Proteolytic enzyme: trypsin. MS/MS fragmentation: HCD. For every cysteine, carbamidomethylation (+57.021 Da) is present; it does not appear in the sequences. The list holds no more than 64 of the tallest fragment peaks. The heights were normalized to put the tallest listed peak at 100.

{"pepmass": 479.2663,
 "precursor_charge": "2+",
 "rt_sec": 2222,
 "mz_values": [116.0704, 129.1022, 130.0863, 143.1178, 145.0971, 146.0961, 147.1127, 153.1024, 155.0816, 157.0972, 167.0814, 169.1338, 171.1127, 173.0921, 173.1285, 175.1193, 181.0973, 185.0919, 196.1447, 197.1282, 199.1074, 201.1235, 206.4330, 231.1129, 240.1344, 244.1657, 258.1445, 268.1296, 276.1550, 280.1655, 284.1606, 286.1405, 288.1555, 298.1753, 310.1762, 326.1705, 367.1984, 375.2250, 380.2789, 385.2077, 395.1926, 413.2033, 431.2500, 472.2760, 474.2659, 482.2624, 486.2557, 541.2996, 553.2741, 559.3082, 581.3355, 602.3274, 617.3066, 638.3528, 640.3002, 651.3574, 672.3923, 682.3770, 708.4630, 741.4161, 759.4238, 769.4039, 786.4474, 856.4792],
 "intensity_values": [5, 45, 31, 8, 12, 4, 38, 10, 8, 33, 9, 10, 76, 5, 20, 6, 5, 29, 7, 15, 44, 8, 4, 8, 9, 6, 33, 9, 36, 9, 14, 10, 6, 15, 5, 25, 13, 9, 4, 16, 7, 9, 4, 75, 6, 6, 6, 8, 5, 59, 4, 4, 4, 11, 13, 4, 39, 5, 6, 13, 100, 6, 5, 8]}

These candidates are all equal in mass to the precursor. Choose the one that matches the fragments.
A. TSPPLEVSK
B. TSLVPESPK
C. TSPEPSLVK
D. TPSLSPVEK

D.

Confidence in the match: 0.99
What each peak is: {"y1-H2O": 129.1022, "y1-NH3": 130.0863, "y1": 147.1127, "int. PS-CO": 157.0972, "int. PS-H2O": 167.0814, "int. PV-CO": 169.1338, "a2": 171.1127, "int. SL-CO": 173.1285, "b2-H2O": 181.0973, "int. PS": 185.0919, "int. PV": 197.1282, "b2": 199.1074, "int. SL": 201.1235, "a3": 258.1445, "b3-H2O": 268.1296, "y2": 276.1550, "int. PSL-H2O": 280.1655, "int. SPV": 284.1606, "b3": 286.1405, "int. SLS": 288.1555, "int. PSL": 298.1753, "int. PVE": 326.1705, "y3": 375.2250, "int. PSLS": 385.2077, "int. SPVE": 413.2033, "y4": 472.2760, "int. PSLSP": 482.2624, "b5": 486.2557, "y5-H2O": 541.2996, "y5": 559.3082, "y6": 672.3923, "b7": 682.3770, "y7-H2O": 741.4161, "y7": 759.4238, "y8": 856.4792}